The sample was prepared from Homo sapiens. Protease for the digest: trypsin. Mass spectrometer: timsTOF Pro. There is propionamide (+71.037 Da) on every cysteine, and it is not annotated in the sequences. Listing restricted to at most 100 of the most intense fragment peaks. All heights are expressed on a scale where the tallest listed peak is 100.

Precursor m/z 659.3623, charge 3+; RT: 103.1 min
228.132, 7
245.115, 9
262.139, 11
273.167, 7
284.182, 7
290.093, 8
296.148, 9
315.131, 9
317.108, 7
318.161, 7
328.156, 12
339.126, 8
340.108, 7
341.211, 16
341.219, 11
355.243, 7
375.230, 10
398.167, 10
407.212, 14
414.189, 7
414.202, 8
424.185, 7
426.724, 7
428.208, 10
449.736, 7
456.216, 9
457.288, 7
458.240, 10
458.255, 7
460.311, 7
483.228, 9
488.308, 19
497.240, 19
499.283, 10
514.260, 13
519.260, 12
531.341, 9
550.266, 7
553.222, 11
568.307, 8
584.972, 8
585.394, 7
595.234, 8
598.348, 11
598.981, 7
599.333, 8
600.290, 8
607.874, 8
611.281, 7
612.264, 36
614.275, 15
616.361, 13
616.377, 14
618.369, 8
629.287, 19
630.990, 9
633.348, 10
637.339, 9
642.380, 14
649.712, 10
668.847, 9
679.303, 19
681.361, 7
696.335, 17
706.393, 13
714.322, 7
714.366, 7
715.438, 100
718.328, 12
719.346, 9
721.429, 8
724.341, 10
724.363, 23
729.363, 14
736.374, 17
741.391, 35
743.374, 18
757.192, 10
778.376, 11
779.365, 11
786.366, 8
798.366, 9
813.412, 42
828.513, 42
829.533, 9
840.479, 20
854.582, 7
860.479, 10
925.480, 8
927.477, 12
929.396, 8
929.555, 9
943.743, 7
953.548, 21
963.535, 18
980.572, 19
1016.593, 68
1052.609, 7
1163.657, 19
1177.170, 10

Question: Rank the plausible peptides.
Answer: SNVNVDLAFSTLVQLIDK
P(correct): 99%

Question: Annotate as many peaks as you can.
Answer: 715.44 (y6) | 1016.59 (y9) | 813.41 (b8) | 828.51 (y7) | 612.26 (b6-NH3) | 724.36 (b7-H2O) | 1163.66 (y10) | 629.29 (b6) | 488.31 (y4) | 497.24 (b5-NH3) | 616.36 (y5) | 514.26 (b5) | 262.14 (y2) | 598.35 (y5-H2O) | 341.22 (LVQ internal) | 398.17 (b4-NH3) | 375.23 (y3) | 245.12 (y2-NH3) | 929.56 (y8) | 599.33 (y5-NH3) | 611.28 (b6-H2O)

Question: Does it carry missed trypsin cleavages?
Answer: No site was missed.

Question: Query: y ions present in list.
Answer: y2, y3, y4, y5, y6, y7, y8, y9 and y10.

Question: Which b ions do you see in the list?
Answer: b5, b6 and b8.

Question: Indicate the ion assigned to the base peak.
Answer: The identity of the m/z 715.438 peak is y6: the last 6 residues (VQLIDK), charge 1+.